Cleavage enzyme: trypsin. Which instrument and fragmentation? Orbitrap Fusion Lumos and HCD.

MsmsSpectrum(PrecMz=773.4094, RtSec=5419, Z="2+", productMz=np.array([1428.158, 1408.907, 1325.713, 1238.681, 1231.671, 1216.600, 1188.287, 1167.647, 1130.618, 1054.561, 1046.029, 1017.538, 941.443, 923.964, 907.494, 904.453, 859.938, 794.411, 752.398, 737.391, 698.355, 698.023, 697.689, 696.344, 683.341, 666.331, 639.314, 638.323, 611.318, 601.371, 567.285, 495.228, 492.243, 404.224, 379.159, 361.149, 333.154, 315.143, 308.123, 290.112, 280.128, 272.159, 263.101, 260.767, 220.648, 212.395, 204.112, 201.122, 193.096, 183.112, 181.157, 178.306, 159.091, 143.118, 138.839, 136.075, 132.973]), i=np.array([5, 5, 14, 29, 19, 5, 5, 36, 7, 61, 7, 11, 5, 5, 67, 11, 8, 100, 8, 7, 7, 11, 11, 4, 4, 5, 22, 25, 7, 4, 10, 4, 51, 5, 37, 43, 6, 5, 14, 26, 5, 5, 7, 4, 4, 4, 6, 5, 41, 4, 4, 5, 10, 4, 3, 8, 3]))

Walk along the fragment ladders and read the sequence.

For precursor m/z 773.4094 and charge 2+: neutral mass 1544.804 Da.

Start at 19.018 (water plus a proton) and follow the y series from the C-terminus:
y? 404.224: +385.206 = a gap of unknown composition
y? 567.285: +163.061 = Y
y? 638.323: +71.038 = A
y? 737.391: +99.068 = V
y? 794.411: +57.020 = G
y? 907.494: +113.083 = L/I
y? 1054.561: +147.067 = F
y? 1167.647: +113.086 = L/I
y? 1238.681: +71.034 = A
y? 1325.713: +87.032 = S
Remainder from the last y ion to MH+: 220.10 = Y with the terminal +57.02

b-ion ladder, read starting at the N-terminus, from a single proton (1.007):
b2 308.123: +307.116 = a mass that would fit C(+57.02) + F
b3 379.159: +71.036 = A
b4 492.243: +113.084 = L/I
b5 639.314: +147.071 = F
b6 752.398: +113.084 = L/I

These steps get as far as [Carbamidomethyl]-YSALFLGVAY<gap 385.206>, leaving the gaps open. Any L could be I.

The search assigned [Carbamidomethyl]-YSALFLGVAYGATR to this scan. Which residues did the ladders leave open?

- GATR: calculated 385.207, observed 385.206
Its calculated mass is 1544.799 Da, and the precursor gives 1544.804.

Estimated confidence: strong, 90%
Assignments: y8 794.411 | y9 907.494 | y10 1054.561 | b4 492.243 | b3-H2O 361.149 | a1 193.096 | b3 379.159 | y11 1167.647 | y12 1238.681 | b2-H2O 290.112 | y6 638.323 | b5 639.314 | b2 308.123 | y13 1325.713 | y5 567.285 | imm. Y 136.075 | b6 752.398 | a5 611.318 | y7 737.391 | internal-SAL 272.159 | a2 280.128 | y4 404.224